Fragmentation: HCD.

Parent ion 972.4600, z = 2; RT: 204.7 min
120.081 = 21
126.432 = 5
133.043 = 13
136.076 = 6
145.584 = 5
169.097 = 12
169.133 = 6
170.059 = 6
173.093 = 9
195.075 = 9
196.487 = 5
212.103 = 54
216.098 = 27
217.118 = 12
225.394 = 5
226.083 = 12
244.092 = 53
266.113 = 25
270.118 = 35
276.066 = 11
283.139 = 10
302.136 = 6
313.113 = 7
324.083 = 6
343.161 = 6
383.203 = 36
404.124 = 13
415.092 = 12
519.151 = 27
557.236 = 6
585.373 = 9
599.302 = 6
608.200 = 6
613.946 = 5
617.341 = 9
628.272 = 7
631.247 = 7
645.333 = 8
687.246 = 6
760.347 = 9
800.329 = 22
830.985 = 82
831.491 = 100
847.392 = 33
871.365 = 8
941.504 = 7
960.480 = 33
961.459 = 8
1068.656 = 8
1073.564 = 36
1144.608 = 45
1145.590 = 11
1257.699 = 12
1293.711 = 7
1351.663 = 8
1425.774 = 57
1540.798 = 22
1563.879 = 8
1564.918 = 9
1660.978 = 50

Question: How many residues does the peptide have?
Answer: 17 residues.

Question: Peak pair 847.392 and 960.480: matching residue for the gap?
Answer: The peaks are 113.088 apart, matching leucine or isoleucine (L/I) with residue mass 113.084.

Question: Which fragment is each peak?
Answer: [(270.118, "y2"), (383.203, "y3"), (645.333, "y5"), (847.392, "y7"), (960.480, "y8"), (1073.564, "y9"), (1144.608, "y10"), (1257.699, "y11"), (1425.774, "y13"), (1540.798, "y14"), (244.092, "b2"), (404.124, "b3"), (519.151, "b4"), (687.246, "b6"), (800.329, "b7"), (871.365, "b8"), (226.083, "b2-H2O"), (216.098, "a2"), (169.097, "internal PA"), (276.066, "internal C(+57.02)D"), (133.043, "immonium C(cam)"), (136.076, "immonium Y")]

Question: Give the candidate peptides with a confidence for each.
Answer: NEC(+57.02)DPALALLSDYVLHN [99%]

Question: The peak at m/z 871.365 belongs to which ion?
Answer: The peak at m/z 871.365 belongs to b8, i.e. the first 8 residues (NECDPALA), charge 1+.

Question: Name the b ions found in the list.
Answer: b2, b3, b4, b6, b7 and b8.